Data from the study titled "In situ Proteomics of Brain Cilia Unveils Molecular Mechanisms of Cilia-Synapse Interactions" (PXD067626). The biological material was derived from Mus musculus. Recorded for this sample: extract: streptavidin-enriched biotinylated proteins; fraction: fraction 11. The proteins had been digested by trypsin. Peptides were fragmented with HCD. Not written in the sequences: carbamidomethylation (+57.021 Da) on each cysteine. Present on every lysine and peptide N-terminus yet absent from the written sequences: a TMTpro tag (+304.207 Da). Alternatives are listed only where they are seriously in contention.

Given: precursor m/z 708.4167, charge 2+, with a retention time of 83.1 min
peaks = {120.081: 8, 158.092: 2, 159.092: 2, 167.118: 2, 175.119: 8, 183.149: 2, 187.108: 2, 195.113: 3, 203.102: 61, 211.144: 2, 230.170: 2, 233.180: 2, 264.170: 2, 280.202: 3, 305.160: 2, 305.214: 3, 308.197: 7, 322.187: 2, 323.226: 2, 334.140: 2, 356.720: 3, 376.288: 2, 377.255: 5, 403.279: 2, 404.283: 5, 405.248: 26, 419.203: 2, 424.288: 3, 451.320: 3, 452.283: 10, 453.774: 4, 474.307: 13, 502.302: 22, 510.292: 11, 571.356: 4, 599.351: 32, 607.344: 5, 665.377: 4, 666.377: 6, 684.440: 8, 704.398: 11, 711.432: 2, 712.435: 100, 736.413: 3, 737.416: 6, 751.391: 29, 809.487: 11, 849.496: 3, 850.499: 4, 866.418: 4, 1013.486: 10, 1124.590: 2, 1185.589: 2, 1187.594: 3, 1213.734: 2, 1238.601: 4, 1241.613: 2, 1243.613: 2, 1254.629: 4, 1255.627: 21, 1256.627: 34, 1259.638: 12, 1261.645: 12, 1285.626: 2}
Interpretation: FFLPPPPLPS (confidence 0.99)
Chemical formula: C66[13C]7H107N11[15N]2O15
Matched intensity: 58%
Bond coverage: 6 of 9
Protein match: Protein SERAC1 (Serac1, Q3U213)
Location: 191-200
Taxon: Mus musculus
Measured neutral mass: 1414.819 Da
Termini: one end was not made by the enzyme
Order not shown by the fragments: P6-L8, P9-S10
Peak labels:
m/z 120.081: immonium F
m/z 167.118: int PP-CO
m/z 183.149: int LP-CO
m/z 195.113: int PP
m/z 203.102: y2
m/z 211.144: int LP
m/z 305.214: whole tag
m/z 308.197: int LPP
m/z 405.248: int LPPP
m/z 424.288: a1
m/z 452.283: b1
m/z 502.302: int PPPPL
m/z 510.292: y5
m/z 571.356: a2
m/z 599.351: b2
m/z 607.344: y6
m/z 684.440: a3
m/z 704.398: y7
m/z 712.435: b3
m/z 809.487: b4
m/z 1213.734: b8